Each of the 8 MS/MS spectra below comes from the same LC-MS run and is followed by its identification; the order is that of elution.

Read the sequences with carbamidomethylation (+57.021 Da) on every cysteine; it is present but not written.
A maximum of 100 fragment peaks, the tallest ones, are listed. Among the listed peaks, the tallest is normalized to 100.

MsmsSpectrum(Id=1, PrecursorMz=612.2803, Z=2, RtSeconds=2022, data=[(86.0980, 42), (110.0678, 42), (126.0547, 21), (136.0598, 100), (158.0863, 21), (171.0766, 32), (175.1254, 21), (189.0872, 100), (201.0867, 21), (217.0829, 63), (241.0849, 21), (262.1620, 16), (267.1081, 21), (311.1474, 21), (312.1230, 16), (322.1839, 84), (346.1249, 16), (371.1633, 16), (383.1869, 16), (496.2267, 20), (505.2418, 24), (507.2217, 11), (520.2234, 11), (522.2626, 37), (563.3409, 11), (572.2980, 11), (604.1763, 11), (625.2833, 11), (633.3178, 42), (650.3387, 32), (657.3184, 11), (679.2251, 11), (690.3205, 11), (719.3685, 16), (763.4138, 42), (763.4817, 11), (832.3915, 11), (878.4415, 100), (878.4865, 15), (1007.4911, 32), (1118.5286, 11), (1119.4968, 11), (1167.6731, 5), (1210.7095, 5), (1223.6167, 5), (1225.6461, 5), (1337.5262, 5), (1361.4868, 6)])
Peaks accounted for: {"86.10": "immonium L/I", "158.09": "y(1)-NH3", "175.13": "y(1)", "189.09": "a(2)", "201.09": "int(AE)", "217.08": "b(2)", "322.18": "y(2)", "346.12": "b(3)", "505.24": "y(4)-NH3", "522.26": "y(4)", "633.32": "y(5)-NH3", "650.34": "y(5)", "763.41": "y(6)", "878.44": "y(7)", "1007.49": "y(8)", "1118.53": "y(9)-H2O", "1119.50": "y(9)-NH3"}
Best match: SEEDIQAEFR [99%]

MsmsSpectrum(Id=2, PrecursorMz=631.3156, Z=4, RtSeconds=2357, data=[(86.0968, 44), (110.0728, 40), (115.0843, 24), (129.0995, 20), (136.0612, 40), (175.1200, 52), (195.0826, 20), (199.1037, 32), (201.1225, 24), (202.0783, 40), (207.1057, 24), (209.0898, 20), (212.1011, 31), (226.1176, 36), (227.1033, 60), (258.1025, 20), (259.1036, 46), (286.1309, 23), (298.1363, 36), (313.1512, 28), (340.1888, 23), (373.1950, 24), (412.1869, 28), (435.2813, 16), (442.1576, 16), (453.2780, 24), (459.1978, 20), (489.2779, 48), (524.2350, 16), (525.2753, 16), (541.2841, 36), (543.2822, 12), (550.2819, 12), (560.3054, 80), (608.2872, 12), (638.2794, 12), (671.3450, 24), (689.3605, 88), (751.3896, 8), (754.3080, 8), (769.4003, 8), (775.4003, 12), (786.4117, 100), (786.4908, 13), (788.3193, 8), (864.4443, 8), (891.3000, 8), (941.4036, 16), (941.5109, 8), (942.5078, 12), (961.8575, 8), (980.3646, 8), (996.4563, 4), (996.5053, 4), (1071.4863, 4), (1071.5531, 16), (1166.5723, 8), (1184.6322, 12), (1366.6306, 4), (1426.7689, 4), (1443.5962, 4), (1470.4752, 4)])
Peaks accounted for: {"86.10": "immonium L/I", "175.12": "y(1)", "201.12": "int(SL)", "202.08": "b(2)", "209.09": "int(EP-H2O)", "212.10": "int(PN)", "226.12": "int(PQ)", "227.10": "int(EP)", "259.10": "b(3)", "298.14": "int(AEP)", "313.15": "int(PQS)", "412.19": "int(PEAN)", "442.16": "b(5)-NH3", "453.28": "int(PNKI)", "489.28": "y(4)", "525.28": "int(PEANI)", "543.28": "y(5)-NH3", "560.31": "y(5)", "671.35": "y(6)-H2O", "689.36": "y(6)", "754.31": "b(8)-NH3", "769.40": "y(7)-NH3", "786.41": "y(7)", "942.51": "y(9)", "1071.55": "y(10)", "1184.63": "y(11)", "1426.77": "y(13)"}
Best match: NSGAEPQSLDPNKIEGVPEANISR [99%]

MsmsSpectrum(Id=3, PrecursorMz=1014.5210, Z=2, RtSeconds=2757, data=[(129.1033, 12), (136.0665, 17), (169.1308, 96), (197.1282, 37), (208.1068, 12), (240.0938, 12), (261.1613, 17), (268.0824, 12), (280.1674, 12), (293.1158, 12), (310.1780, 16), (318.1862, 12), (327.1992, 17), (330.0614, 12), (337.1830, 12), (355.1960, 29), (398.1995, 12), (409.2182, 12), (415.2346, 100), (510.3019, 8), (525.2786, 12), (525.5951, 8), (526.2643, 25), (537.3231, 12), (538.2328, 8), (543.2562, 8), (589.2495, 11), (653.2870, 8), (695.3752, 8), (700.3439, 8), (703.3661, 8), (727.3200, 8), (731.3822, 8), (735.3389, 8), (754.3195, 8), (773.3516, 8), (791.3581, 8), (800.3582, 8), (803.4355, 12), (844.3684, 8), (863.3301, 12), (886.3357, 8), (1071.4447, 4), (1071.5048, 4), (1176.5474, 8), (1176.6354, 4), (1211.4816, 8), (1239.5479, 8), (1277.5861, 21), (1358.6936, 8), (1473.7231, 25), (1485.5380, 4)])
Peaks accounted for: {"129.10": "y(1)-H2O", "261.16": "y(2)", "280.17": "b(3)-H2O", "318.19": "y(3)", "355.20": "int(TPVG)", "398.20": "y(4)-NH3", "415.23": "y(4)", "526.26": "y(5)-NH3", "537.32": "b(6)-H2O", "803.44": "y(7)", "1176.55": "y(10)", "1277.59": "y(11)", "1358.69": "y(12)-H2O", "1473.72": "y(13)"}
Best match: VTPVGTPVTEEDFLQPGNK [90%]

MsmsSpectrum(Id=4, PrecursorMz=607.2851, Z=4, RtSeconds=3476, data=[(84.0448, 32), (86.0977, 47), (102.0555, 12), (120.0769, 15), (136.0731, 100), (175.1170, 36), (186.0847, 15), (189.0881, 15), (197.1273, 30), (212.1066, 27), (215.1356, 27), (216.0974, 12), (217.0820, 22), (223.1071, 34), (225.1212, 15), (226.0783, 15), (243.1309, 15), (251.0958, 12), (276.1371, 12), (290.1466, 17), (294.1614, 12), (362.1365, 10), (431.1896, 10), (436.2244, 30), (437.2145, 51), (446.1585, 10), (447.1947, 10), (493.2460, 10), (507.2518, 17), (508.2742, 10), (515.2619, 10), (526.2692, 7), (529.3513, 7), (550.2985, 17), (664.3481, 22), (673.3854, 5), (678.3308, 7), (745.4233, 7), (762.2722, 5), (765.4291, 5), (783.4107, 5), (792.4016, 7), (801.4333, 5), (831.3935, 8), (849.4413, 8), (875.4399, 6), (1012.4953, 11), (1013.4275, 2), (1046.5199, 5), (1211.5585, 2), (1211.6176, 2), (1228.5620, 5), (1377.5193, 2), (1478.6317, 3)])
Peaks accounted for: {"84.04": "immonium E-H2O", "86.10": "immonium L/I", "102.06": "a(1)", "136.07": "immonium Y", "175.12": "y(1)", "186.08": "int(GQ)", "189.09": "int(ES-CO)", "215.14": "a(2)", "217.08": "int(ES)", "225.12": "b(2)-H2O", "243.13": "b(2)", "290.15": "y(2)", "437.21": "y(3)", "526.27": "b(5)-NH3", "550.30": "y(4)", "664.35": "y(5)", "792.40": "y(6)", "801.43": "b(7)-H2O", "831.39": "y(7)-H2O", "849.44": "y(7)", "1012.50": "y(8)", "1211.56": "y(10)-NH3", "1228.56": "y(10)", "1478.63": "y(12)"}
Best match: EIQTAYLESYSEYGQNIFDR [99%]

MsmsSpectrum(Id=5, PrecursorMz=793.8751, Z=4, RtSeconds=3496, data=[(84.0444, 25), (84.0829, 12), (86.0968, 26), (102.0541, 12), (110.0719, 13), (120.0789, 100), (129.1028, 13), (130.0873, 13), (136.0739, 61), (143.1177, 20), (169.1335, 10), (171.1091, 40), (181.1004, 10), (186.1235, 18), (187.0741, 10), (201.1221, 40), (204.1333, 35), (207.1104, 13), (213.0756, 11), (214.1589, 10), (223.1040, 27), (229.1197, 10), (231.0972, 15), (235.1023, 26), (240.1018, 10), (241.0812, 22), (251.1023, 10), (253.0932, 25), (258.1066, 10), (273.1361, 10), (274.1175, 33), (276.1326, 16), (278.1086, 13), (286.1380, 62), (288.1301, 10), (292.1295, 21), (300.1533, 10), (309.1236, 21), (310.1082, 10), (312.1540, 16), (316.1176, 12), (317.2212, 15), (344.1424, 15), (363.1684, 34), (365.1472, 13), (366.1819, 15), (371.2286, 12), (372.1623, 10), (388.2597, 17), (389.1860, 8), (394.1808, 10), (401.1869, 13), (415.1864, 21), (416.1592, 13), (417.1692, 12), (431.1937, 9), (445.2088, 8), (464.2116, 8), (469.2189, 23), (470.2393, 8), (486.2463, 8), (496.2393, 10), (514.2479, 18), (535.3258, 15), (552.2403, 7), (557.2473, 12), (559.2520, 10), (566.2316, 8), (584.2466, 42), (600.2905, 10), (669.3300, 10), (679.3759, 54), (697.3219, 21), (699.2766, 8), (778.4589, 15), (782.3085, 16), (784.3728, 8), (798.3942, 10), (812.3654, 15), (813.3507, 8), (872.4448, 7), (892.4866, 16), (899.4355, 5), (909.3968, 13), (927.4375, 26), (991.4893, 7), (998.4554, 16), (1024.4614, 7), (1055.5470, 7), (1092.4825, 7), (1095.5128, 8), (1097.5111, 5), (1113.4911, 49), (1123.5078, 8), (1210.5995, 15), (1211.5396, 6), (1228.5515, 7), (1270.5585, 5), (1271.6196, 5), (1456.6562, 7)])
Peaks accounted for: {"84.04": "immonium E-H2O", "84.08": "immonium K-NH3", "86.10": "immonium L/I", "102.05": "immonium E", "110.07": "immonium H", "120.08": "immonium F", "129.10": "y(1)-H2O", "130.09": "y(1)-NH3", "136.07": "immonium Y", "143.12": "a(2)", "171.11": "b(2)", "186.12": "y(4)-NH3++", "204.13": "y(2)", "274.12": "int(GSF-H2O)", "286.14": "b(3)", "292.13": "int(GSF)", "300.15": "int(ADL)", "316.12": "int(EAD)", "317.22": "y(3)", "344.14": "int(DLD)", "363.17": "int(GSFA)", "365.15": "int(SYN)", "366.18": "int(HDL)", "371.23": "y(4)-NH3", "372.16": "int(AYH)", "388.26": "y(4)", "415.19": "int(ADLD)", "416.16": "int(YHD)", "464.21": "int(SYNV)", "469.22": "int(PAYH)", "496.24": "b(5)-H2O", "514.25": "b(5)", "535.33": "y(5)", "584.25": "int(PAYHD)", "679.38": "y(7)", "697.32": "int(PAYHDL)", "778.46": "y(8)", "892.49": "y(9)", "1055.55": "y(10)", "1097.51": "b(10)", "1210.60": "b(11)", "1271.62": "y(12)"}
Best match: VADLDPAYHDLTEADFQESYNVGSFAIGK [99%]

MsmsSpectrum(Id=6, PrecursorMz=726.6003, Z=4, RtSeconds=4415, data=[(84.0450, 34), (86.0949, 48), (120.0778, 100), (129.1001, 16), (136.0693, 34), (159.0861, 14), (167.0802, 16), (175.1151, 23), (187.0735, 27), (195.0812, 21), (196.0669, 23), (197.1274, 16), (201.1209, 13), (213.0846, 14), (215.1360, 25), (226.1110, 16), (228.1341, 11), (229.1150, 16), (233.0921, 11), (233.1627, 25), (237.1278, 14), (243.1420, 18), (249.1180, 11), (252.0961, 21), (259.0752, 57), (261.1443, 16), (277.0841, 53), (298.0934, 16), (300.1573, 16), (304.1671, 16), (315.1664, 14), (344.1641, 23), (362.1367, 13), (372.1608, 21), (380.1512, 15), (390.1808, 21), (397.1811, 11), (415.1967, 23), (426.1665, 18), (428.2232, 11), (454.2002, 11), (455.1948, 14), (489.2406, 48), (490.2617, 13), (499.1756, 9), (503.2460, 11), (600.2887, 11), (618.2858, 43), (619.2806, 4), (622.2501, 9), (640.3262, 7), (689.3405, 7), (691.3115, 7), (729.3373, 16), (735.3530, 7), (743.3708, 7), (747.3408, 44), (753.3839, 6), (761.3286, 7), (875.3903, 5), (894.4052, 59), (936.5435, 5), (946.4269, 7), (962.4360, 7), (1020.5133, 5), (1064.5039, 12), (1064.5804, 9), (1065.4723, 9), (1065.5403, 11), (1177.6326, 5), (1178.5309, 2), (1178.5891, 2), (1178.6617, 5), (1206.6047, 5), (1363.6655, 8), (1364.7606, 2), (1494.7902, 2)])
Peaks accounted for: {"84.05": "immonium E-H2O", "86.09": "immonium L/I", "175.12": "y(1)", "213.08": "b(2)-CH4SO", "259.08": "b(2)-H2O", "277.08": "b(2)", "300.16": "int(IGE)", "304.17": "y(2)", "372.16": "b(3)-H2O", "390.18": "b(3)", "415.20": "y(3)-NH3", "489.24": "y(4)", "503.25": "b(4)", "600.29": "y(5)-H2O", "618.29": "y(5)", "619.28": "y(5) iso1", "729.34": "y(6)-H2O", "735.35": "b(6)-H2O", "747.34": "y(6)", "894.41": "y(7)", "962.44": "y(17)++", "1064.50": "y(9)", "1363.67": "y(12)"}
Best match: EM(ox)ILSYLNQGDFIGELGLFEEGQER [99%]

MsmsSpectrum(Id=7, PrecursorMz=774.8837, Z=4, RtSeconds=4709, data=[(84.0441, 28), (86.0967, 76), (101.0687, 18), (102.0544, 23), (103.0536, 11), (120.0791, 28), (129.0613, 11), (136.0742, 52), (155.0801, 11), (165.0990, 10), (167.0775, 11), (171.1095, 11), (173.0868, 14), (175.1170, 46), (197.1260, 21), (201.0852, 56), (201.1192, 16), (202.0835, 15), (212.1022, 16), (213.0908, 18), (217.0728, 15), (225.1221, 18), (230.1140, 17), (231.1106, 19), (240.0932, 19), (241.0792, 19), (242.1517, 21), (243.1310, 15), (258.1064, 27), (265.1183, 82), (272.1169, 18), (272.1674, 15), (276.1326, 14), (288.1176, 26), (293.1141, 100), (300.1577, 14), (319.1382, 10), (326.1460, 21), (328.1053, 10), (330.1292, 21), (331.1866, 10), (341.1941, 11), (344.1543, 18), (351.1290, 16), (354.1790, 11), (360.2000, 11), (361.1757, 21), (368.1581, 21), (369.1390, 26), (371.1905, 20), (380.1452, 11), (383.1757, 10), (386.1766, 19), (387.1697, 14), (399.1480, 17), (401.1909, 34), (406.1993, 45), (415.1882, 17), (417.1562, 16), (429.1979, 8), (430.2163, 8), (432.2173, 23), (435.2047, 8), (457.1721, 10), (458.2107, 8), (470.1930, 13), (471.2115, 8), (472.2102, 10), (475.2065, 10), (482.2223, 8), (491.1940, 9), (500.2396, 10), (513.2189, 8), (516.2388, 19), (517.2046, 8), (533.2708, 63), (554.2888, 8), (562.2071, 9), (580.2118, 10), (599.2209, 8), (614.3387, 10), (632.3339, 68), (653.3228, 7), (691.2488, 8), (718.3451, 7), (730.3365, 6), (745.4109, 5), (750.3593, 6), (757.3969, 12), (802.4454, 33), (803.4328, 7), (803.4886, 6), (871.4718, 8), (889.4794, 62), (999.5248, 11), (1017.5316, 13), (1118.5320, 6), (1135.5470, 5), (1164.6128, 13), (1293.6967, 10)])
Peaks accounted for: {"84.04": "immonium E-H2O", "86.10": "immonium L/I", "101.07": "immonium Q", "102.05": "immonium E", "120.08": "immonium F", "136.07": "immonium Y", "171.11": "int(VA)", "175.12": "y(1)", "201.09": "int(EA)", "212.10": "int(TAG-H2O)", "225.12": "int(EI-H2O)", "230.11": "int(TAG)", "242.15": "int(IQ)", "243.13": "int(EI)", "258.11": "int(QE)", "265.12": "a(2)", "276.13": "int(QF)", "288.12": "int(SEA)", "293.11": "b(2)", "300.16": "int(AEV)", "330.13": "int(EAE)", "344.15": "y(3)-NH3", "361.18": "y(3)", "371.19": "int(EIQ)", "406.20": "b(3)", "415.19": "y(4)-NH3", "417.16": "int(SEAE)", "429.20": "int(EAEV)", "432.22": "y(4)", "500.24": "int(EIQE)", "516.24": "y(5)-NH3", "533.27": "y(5)", "614.34": "y(6)-H2O", "632.33": "y(6)", "745.41": "y(7)", "802.45": "y(8)", "871.47": "y(9)-H2O", "889.48": "y(9)", "999.52": "y(10)-H2O", "1017.53": "y(10)", "1135.55": "b(10)", "1164.61": "y(11)"}
Best match: YEIISEAEAEVAEIQEQFQSGLVTAGER [90%]

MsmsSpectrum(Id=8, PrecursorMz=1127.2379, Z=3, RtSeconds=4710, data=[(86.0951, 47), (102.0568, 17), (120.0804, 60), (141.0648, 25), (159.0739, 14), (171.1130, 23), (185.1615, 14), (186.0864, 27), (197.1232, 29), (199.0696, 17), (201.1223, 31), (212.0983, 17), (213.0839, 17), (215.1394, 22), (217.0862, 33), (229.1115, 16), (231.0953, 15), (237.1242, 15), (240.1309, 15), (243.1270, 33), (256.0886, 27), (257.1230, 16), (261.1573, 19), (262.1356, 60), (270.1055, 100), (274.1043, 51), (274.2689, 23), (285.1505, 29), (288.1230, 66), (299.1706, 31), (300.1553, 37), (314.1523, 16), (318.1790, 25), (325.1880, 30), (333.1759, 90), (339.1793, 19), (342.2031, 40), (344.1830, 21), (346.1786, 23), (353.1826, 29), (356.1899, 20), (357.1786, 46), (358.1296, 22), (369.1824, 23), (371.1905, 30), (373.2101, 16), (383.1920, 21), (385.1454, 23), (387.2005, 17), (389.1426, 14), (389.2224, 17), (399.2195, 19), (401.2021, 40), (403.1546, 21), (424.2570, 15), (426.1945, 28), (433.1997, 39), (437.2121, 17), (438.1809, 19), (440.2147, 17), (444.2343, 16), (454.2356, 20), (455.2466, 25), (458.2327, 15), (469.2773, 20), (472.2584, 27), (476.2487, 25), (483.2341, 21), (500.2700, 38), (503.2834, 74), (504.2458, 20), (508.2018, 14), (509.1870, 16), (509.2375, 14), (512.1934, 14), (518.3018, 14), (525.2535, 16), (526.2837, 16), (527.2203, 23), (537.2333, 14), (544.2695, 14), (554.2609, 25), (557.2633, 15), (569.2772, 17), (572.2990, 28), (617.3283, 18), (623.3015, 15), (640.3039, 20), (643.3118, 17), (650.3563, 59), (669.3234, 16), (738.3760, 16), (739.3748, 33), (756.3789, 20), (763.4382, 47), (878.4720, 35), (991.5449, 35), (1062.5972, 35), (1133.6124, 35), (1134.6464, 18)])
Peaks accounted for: {"86.10": "immonium L/I", "102.06": "immonium E", "120.08": "immonium F", "141.06": "b(2)-H2O", "159.07": "b(2)", "186.09": "int(AGG)", "256.09": "int(ADS-H2O)", "257.12": "int(ANA)", "262.14": "y(2)", "270.11": "b(3)-H2O", "274.10": "int(ADS)", "285.15": "int(VAN)", "288.12": "b(3)", "299.17": "int(NAI)", "300.16": "int(IAD)", "318.18": "int(LFG)", "333.18": "y(3)", "342.20": "int(EIV)", "344.18": "int(TEI)", "356.19": "int(VANA)", "357.18": "int(GIAD)", "371.19": "int(AIAD)", "373.21": "y(7)-H2O++", "383.19": "b(4)-H2O", "389.22": "int(FGIA)", "401.20": "b(4)", "500.27": "b(5)", "503.28": "y(5)", "650.36": "y(6)", "738.38": "b(8)-H2O", "739.37": "b(8)-NH3", "756.38": "b(8)", "763.44": "y(7)", "878.47": "y(8)", "991.54": "y(9)", "1062.60": "y(10)", "1133.61": "y(11)"}
Best match: GTEIVANAIADSEGFSIAGGGDTLAAIDLFGIADK [90%]

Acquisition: The protease here was trypsin.